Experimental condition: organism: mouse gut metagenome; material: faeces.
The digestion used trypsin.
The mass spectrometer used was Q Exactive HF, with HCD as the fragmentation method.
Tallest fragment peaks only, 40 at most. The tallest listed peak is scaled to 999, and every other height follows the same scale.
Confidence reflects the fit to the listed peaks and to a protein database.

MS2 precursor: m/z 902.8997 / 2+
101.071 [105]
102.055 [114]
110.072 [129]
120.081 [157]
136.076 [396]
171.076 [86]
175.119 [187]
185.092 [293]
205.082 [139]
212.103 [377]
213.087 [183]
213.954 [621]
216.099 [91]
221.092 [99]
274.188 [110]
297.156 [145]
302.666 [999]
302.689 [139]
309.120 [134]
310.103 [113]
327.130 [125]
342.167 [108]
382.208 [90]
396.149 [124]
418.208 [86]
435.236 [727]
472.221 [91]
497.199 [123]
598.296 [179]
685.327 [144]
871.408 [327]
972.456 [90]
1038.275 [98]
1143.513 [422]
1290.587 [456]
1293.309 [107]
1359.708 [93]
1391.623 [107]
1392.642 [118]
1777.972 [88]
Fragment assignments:
175.119,y1 +R
435.236,y3 +PY
598.296,y4 +Y
685.327,y5 +S
871.408,y6 +W
972.456,y7 +T
1143.513,y9 +GN
1290.587,y10 +F
1391.623,y11 +T
213.087,b2 +DP
327.130,b3 +N
418.208,y3-NH3
309.120,b3-H2O
310.103,b3-NH3
396.149,b4-H2O
497.199,b5-H2O
185.092,a2
212.103,int(PN)
216.099,int(NT)
120.081,immonium F
136.076,immonium Y
Suggested sequence: DPNSTFGNTWSYPYR
Assignment confidence: very strong
Also possible: -
Precursor mass error: -0.2 ppm
Intensity explained: 58%
Backbone bonds with an ion: 11 of 14
Precursor neutral mass: 1803.785 Da
Order not fixed by the main ion series: D1-P2, G7-N8, P13-Y14